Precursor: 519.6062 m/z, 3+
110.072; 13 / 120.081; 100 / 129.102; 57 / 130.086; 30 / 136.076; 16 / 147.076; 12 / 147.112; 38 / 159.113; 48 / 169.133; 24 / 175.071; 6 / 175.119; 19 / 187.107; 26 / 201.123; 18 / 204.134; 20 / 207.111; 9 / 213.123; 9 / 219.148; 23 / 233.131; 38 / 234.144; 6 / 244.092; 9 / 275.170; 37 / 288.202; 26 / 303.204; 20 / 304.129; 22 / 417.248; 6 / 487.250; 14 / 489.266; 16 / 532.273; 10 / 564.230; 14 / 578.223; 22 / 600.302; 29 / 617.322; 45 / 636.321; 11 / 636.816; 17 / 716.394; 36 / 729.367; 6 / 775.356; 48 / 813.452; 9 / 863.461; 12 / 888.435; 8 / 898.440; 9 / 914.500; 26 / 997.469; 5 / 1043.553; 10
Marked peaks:
y1-H2O: 129.102
a2: 159.113
y1: 147.112
y3: 275.170
y1-NH3: 130.086
y9: 914.500
b2: 187.107
y2: 204.134
y5: 487.250
y12^2: 636.321
y10: 1043.553
int. DAG: 244.092
y8: 813.452
y14^2: 729.367
Top hit: VSVNNETGRLPDAGK
Assignment confidence: confident
Modifications: none; Calculated monoisotopic mass: 1555.7954 Da; Precursor error: +0.9 ppm; Explained intensity: 35%; Cleavages seen: 10 of 14; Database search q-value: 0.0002
Another precursor seems to contribute: SSFVQADGVK/2 at m/z 519.27, with b2 175.071, y3 303.204, y5 489.266, y6 617.322, y7 716.394, y8 863.461

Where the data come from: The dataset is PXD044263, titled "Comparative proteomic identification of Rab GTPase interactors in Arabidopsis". The biological source of the sample is Arabidopsis thaliana. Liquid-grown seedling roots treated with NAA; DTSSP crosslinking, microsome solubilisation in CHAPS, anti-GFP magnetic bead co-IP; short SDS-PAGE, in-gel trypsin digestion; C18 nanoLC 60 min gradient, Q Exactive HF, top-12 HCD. Sample details: strain: Col-0; material: roots; treatment: naphthyl acetic acid; dose: 5 µM; time: 3 days after treatment (17 days growth); medium: 0.3x Murashige and Skoog, 1% sucrose, liquid; extract: anti-GFP co-immunoprecipitation of crosslinked microsomes. The proteins had been digested by trypsin.